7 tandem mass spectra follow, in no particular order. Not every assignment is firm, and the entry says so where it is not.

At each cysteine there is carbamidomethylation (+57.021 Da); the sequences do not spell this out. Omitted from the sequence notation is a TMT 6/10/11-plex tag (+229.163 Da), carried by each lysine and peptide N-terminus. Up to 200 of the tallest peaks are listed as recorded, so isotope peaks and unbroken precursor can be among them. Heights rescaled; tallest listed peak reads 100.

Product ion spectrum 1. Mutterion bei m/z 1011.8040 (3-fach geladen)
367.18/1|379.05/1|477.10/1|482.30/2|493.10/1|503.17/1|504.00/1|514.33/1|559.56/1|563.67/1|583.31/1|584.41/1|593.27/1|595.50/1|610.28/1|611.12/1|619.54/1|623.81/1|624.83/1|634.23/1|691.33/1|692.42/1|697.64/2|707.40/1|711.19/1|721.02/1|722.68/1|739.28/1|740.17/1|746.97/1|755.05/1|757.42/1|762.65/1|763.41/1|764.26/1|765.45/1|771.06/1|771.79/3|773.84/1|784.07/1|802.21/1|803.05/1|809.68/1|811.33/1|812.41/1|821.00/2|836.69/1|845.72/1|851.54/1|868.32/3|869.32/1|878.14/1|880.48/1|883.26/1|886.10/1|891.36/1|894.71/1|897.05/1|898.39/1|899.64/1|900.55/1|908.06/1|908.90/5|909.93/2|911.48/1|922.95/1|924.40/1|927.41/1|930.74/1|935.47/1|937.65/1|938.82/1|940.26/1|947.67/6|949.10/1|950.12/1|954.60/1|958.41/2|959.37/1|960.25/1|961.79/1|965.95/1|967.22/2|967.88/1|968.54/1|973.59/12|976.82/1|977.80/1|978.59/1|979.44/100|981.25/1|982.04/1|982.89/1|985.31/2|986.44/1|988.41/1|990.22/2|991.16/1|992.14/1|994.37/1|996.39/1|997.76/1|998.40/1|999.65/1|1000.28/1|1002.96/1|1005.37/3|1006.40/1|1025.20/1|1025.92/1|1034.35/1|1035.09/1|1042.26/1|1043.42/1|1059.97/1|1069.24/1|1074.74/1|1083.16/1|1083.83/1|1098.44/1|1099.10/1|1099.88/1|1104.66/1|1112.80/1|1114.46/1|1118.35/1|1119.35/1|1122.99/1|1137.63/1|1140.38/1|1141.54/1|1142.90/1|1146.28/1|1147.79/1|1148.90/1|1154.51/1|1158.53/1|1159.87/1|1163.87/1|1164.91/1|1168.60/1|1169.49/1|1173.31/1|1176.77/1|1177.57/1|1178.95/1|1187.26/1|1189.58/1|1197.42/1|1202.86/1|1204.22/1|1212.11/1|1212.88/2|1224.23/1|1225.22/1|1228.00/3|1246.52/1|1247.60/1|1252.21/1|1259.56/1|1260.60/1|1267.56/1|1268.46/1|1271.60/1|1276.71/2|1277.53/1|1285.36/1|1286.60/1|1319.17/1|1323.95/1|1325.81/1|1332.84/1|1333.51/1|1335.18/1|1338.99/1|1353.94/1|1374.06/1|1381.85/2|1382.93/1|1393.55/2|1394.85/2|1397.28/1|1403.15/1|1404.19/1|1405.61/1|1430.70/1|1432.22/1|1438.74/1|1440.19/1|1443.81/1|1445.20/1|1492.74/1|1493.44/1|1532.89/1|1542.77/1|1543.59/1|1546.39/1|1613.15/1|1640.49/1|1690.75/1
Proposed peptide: HFS[Phospho]QSEDTGNEVFGALHEEQPLPR
Assignment confidence: more likely than not, 65%
Not ruled out: HFSQS[Phospho]EDTGNEVFGALHEEQPLPR (less likely, 35%)
Same sequence; the site is what is uncertain.
Annotation for the leading candidate: [(1005.37, "y8"), (1393.55, "y12"), (1212.88, "b19^2+"), (1276.71, "b20^2+"), (771.79, "b12-H3PO4^2+"), (1228.00, "b20-H3PO4^2+"), (979.44, "precursor-H3PO4^3+"), (1006.40, "y8 13C")]

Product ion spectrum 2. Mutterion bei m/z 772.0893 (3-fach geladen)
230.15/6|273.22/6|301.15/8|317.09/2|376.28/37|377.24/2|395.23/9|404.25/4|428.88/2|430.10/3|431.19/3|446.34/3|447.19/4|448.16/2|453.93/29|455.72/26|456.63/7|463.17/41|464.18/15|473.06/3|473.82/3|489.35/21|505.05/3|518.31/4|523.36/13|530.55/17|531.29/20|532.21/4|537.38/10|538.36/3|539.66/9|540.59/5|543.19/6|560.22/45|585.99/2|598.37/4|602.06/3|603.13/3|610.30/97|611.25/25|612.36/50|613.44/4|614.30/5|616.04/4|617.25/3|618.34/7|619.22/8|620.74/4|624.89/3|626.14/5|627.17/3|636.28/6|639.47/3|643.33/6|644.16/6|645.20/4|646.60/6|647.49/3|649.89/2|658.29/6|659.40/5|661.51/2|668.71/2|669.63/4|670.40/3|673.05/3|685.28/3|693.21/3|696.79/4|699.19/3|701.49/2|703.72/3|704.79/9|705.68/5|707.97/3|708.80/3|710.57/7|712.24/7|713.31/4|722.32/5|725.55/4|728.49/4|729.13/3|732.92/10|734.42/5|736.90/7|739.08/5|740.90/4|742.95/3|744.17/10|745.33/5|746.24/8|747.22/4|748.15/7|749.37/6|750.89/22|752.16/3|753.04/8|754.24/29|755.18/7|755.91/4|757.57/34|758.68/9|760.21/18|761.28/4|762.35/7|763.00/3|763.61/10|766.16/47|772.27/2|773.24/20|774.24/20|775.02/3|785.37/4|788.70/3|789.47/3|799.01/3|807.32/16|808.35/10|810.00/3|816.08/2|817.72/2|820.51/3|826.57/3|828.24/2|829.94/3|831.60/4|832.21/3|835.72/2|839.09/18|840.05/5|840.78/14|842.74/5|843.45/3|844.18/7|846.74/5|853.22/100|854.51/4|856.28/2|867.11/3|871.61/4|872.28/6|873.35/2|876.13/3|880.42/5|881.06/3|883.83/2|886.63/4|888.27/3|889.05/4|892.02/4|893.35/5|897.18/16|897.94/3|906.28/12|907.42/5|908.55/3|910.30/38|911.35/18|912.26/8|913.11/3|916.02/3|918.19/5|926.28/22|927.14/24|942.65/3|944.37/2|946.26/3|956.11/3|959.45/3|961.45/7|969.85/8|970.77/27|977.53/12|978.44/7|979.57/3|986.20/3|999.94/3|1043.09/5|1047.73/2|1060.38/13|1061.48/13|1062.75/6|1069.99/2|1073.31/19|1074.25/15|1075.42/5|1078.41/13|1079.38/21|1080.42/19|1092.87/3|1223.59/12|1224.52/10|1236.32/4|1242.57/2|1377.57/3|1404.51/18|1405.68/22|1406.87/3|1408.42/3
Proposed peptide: SIITYVATYYHYFSK
Assignment confidence: almost certain, 99%
Annotation: [(376.28, "y1"), (463.17, "y2"), (610.30, "y3"), (910.30, "y5"), (455.72, "y5^2+"), (1073.31, "y6"), (537.38, "y6^2+"), (704.79, "y9^2+"), (754.24, "y10^2+"), (317.09, "b1"), (430.10, "b2"), (543.19, "b3"), (807.32, "b5"), (906.28, "b6"), (977.53, "b7"), (489.35, "b7^2+"), (1078.41, "b8"), (539.66, "b8^2+"), (1404.51, "b10"), (853.22, "b12^2+"), (926.28, "b13^2+"), (969.85, "b14^2+"), (1223.59, "b9-H2O"), (612.36, "b9-H2O^2+"), (766.16, "precursor-H2O^3+"), (377.24, "y1 13C"), (464.18, "y2 13C"), (611.25, "y3 13C"), (808.35, "b5 13C"), (907.42, "b6 13C"), (911.35, "y5 13C"), (978.44, "b7 13C"), (1074.25, "y6 13C"), (1224.52, "b9-H2O 13C")]

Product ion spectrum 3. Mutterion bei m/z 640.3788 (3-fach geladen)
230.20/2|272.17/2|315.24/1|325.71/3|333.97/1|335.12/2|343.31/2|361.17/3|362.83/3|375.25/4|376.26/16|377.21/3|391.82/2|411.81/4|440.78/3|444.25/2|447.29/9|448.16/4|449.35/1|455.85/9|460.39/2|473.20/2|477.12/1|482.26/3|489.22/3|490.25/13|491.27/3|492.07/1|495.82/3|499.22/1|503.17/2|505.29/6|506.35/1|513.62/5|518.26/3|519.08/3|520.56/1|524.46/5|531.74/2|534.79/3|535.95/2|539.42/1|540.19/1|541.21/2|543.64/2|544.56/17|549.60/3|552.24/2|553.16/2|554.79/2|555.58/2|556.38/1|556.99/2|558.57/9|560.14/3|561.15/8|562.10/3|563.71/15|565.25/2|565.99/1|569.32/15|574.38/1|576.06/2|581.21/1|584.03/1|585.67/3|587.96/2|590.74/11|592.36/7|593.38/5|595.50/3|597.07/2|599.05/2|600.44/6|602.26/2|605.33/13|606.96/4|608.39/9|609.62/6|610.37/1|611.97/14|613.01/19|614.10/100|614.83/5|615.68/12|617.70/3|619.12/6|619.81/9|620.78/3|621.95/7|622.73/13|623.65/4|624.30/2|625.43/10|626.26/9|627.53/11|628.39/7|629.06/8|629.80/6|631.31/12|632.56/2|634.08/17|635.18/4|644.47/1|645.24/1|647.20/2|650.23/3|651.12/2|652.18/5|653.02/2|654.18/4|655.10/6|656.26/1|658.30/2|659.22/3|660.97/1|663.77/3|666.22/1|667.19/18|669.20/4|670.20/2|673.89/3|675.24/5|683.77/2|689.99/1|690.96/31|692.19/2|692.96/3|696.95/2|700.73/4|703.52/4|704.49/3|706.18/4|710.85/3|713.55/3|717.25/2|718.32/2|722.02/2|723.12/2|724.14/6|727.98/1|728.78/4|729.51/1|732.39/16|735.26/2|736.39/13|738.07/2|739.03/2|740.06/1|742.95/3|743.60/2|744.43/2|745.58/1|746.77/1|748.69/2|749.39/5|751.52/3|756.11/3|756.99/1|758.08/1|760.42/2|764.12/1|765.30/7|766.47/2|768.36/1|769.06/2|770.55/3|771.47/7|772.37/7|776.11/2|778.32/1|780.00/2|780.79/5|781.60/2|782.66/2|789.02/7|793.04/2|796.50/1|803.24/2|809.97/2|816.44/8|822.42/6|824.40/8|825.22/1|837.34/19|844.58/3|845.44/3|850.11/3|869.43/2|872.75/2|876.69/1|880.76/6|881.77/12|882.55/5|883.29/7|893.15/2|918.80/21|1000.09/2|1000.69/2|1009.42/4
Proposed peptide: LLHGVMEQLGIARPR
Assignment confidence: almost certain, 99%
Annotation: [(455.85, "y8^2+"), (732.39, "y13^2+"), (343.31, "b1"), (749.39, "b5"), (569.32, "b8^2+")]

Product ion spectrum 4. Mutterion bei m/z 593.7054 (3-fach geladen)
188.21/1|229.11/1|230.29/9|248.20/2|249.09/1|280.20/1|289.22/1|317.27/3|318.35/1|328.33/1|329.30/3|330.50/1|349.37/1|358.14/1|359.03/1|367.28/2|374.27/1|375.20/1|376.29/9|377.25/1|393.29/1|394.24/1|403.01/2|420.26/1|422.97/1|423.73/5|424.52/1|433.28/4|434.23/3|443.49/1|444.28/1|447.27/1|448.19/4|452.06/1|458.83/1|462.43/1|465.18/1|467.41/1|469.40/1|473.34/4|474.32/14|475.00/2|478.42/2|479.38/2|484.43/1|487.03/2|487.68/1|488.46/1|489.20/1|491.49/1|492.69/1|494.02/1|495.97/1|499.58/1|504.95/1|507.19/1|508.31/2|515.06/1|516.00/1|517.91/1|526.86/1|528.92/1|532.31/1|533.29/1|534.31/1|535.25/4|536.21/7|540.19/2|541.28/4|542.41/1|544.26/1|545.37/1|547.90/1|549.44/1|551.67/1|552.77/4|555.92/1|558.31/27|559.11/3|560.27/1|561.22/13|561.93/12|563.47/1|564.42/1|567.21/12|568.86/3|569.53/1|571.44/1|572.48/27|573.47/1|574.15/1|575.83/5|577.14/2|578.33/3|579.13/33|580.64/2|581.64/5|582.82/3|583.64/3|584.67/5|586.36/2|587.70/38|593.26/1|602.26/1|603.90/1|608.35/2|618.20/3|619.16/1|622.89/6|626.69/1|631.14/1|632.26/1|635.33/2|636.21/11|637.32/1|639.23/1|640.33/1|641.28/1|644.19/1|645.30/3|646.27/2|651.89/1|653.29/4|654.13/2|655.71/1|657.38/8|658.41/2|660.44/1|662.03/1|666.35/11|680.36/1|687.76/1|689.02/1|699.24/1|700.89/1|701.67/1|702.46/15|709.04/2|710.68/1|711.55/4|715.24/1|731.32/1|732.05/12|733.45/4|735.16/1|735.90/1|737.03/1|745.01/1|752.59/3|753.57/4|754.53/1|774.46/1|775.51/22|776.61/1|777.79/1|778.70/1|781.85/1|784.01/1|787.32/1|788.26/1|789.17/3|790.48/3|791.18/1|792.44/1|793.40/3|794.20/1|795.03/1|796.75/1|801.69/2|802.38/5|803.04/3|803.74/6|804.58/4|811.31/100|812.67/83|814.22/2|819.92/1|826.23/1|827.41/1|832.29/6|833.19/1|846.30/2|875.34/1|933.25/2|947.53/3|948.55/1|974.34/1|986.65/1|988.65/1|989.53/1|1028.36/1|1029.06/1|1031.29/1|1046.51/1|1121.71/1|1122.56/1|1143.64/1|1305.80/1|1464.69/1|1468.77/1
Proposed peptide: SMSTPVTLKK
Assignment confidence: almost certain, 99%
Annotation: [(376.29, "y1"), (423.73, "y3^2+"), (947.53, "y4"), (474.32, "y4^2+"), (572.48, "y6^2+"), (622.89, "y7^2+"), (666.35, "y8^2+"), (732.05, "y9^2+"), (317.27, "b1"), (448.19, "b2"), (535.25, "b3"), (636.21, "b4"), (832.29, "b6"), (933.25, "b7"), (702.46, "b9^2+"), (657.38, "y8-H2O^2+"), (618.20, "b4-H2O"), (587.70, "precursor-H2O^3+"), (377.25, "y1 13C"), (619.16, "b4-H2O 13C"), (637.32, "b4 13C"), (833.19, "b6 13C"), (948.55, "y4 13C")]

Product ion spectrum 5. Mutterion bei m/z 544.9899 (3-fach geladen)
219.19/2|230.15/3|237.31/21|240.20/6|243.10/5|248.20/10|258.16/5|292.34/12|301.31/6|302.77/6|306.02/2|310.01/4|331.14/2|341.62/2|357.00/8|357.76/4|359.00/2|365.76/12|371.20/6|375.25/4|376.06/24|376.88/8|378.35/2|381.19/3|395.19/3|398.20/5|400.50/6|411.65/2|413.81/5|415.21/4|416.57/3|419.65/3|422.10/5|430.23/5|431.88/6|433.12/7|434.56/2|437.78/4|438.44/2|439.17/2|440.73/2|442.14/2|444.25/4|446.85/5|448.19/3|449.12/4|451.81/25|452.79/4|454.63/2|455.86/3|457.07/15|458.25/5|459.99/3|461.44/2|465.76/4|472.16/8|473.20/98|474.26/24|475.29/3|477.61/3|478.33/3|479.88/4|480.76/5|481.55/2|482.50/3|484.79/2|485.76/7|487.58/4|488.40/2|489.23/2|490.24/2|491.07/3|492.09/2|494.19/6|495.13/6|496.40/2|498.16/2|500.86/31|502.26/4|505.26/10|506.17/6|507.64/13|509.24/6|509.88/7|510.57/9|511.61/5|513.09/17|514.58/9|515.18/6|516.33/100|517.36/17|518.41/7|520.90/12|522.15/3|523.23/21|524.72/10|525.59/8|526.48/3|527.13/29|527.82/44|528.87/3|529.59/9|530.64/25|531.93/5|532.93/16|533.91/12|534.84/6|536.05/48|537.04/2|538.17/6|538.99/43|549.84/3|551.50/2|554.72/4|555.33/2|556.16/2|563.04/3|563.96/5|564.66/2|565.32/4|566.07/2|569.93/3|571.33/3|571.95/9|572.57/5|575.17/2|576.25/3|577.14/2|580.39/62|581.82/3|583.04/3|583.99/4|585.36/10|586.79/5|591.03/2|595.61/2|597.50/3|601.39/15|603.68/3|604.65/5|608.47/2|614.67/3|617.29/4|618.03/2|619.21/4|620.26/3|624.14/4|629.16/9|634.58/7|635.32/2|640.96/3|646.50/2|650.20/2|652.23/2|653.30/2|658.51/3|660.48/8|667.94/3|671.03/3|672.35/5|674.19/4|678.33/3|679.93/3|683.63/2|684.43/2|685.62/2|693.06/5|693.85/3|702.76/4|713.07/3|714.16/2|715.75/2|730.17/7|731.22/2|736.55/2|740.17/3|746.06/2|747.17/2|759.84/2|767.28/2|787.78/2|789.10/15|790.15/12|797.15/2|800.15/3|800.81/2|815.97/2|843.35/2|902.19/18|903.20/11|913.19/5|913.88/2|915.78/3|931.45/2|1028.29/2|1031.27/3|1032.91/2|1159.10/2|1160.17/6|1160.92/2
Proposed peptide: NLQGFLEQPK as its M+1 isotope
Assignment confidence: more likely than not, 80%
Not ruled out: DEQSTLQLLK (less likely, 15%)
Different peptides fit this precursor.
Annotation for the leading candidate: [(376.06, "y1"), (473.20, "y2"), (237.31, "y2^2+"), (601.39, "y3"), (365.76, "y4^2+"), (843.35, "y5"), (524.72, "y7^2+"), (457.07, "b2"), (585.36, "b3"), (789.10, "b5"), (902.19, "b6"), (451.81, "b6^2+"), (516.33, "b7^2+"), (580.39, "b8^2+"), (629.16, "b9^2+"), (376.88, "y1 13C"), (458.25, "b2 13C"), (474.26, "y2 13C"), (903.20, "b6 13C")]

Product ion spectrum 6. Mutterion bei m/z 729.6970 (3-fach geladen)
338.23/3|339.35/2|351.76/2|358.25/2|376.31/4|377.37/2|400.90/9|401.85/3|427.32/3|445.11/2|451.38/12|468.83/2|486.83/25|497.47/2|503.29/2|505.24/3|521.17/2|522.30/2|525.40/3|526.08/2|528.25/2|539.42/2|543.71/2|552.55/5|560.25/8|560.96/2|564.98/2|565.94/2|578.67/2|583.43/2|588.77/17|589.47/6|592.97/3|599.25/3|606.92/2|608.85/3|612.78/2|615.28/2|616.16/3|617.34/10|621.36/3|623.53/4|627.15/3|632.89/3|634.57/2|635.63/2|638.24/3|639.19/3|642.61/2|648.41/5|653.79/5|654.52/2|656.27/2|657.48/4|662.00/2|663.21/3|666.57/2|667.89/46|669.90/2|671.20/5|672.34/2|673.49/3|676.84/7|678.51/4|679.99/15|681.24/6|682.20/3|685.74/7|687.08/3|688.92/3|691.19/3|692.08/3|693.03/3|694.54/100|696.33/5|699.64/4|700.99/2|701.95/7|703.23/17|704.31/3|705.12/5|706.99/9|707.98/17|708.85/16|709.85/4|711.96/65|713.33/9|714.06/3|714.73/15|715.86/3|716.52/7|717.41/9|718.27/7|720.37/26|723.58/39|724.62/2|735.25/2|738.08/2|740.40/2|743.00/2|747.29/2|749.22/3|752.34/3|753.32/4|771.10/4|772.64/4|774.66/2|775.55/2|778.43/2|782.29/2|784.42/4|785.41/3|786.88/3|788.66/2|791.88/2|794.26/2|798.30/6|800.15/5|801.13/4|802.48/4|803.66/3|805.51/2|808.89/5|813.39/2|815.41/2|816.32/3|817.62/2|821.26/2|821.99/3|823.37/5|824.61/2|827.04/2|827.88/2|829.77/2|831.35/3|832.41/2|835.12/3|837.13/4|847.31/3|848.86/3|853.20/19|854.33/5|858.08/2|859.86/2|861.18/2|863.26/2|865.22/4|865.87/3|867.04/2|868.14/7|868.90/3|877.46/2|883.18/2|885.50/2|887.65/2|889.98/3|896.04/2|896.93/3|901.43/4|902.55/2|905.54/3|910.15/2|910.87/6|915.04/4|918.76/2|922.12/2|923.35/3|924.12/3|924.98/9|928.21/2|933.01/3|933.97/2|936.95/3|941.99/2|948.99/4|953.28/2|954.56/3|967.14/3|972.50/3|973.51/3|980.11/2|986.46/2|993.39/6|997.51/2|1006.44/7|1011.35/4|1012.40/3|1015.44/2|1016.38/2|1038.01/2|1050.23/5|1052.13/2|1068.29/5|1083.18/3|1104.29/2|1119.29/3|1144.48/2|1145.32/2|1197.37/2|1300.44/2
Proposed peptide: SDVASLVAFGGTPYTDSDR
Assignment confidence: highly likely, 90%
Annotation: [(853.20, "y7"), (1011.35, "y9"), (802.48, "b6"), (901.43, "b7"), (451.38, "b7^2+"), (972.50, "b8"), (486.83, "b8^2+"), (560.25, "b9^2+"), (588.77, "b10^2+"), (617.34, "b11^2+"), (667.89, "b12^2+"), (723.58, "precursor-H2O^3+"), (854.33, "y7 13C"), (902.55, "b7 13C"), (1012.40, "y9 13C")]

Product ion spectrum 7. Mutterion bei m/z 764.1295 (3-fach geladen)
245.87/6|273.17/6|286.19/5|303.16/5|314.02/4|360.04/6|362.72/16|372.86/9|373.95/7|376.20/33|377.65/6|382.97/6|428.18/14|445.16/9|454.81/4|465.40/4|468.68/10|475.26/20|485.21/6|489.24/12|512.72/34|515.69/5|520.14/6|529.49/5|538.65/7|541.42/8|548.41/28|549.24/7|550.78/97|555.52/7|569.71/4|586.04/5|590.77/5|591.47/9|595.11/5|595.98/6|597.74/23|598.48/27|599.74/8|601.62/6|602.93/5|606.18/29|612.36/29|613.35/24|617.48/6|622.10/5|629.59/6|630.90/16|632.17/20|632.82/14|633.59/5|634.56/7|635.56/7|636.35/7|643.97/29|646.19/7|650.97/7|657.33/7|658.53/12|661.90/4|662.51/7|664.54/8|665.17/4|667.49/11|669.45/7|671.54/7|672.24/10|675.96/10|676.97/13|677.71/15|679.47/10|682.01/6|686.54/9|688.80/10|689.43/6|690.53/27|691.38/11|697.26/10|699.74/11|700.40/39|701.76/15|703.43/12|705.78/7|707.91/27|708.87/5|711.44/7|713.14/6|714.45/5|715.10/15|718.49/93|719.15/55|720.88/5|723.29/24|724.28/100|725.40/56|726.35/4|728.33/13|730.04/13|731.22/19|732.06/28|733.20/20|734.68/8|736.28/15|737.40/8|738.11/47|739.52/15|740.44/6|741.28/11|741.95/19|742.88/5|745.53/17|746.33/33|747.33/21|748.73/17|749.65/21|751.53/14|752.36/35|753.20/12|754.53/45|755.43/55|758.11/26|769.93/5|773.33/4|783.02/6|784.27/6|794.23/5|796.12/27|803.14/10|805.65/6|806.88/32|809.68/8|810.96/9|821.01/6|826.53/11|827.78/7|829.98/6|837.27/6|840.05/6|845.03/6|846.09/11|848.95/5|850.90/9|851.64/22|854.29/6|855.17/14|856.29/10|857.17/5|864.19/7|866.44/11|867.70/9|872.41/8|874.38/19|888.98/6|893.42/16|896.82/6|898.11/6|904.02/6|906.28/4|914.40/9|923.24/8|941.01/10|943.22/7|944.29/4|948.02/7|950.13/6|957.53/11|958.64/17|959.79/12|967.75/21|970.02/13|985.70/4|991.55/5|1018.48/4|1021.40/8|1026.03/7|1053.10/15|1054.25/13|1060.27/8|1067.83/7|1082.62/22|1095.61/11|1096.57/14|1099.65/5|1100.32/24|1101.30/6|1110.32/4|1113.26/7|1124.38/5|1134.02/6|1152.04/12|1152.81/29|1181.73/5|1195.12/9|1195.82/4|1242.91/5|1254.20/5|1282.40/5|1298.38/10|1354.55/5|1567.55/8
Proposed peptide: VAVLEILGAVCLVPGGHK
Assignment confidence: highly likely, 95%
Annotation: [(376.20, "y1"), (724.28, "y5"), (1096.57, "y8"), (719.15, "y12^2+"), (612.36, "b4"), (741.28, "b5"), (967.75, "b7"), (1095.61, "b9"), (548.41, "b9^2+"), (734.68, "b12^2+"), (725.40, "y5 13C")]

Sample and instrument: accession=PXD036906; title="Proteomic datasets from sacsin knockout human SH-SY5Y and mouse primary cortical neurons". The origin of the sample is Mus musculus. The protease used was trypsin. Dissociation method: CID. Expect fragment mass errors of up to 0.5 m/z.